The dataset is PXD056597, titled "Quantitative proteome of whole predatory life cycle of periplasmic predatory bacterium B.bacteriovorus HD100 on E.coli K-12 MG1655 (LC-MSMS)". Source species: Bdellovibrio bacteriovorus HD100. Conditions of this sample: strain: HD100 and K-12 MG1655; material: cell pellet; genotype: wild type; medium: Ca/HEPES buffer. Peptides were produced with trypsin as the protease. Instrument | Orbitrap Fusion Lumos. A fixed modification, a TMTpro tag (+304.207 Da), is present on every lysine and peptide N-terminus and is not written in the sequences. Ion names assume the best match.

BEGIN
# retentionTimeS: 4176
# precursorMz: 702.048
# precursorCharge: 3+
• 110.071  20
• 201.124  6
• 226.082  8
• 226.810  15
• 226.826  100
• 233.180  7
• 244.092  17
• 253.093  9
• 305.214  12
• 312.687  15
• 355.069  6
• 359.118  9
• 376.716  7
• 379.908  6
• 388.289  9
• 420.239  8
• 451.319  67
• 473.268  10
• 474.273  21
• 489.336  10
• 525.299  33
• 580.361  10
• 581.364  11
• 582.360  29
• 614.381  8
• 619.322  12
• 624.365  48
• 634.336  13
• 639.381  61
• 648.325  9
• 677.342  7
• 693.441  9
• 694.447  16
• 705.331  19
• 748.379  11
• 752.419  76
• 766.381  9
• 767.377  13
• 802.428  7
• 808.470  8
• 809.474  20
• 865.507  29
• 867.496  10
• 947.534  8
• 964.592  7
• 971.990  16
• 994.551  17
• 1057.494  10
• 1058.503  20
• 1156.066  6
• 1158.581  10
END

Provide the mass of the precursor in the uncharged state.
2103.122 Da, obtained as 3 × (m/z − 1.00728).

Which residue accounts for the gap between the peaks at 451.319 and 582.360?
It works out to 131.041, which fits methionine (M) (residue mass 131.040).

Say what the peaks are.
y_1 +K 451.319, y_2 +M 582.360, y_3 +G 639.381, y_5 +DL 867.496, b_2 +GY 525.299, b_3 +V 624.365, b_4 +Q 752.419, b_5 +I 865.507, b_6 +E 994.551, int EN-H2O 226.082, int EN 244.092, int NED 359.118, whole tag 305.214

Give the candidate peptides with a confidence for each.
GYVQIENEDLGMK
Posterior probability: 99%
Competing matches: none

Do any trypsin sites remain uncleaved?
None were missed.

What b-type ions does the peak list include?
b2, b3, b4, b5 and b6.

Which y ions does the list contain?
y1, y2, y3 and y5.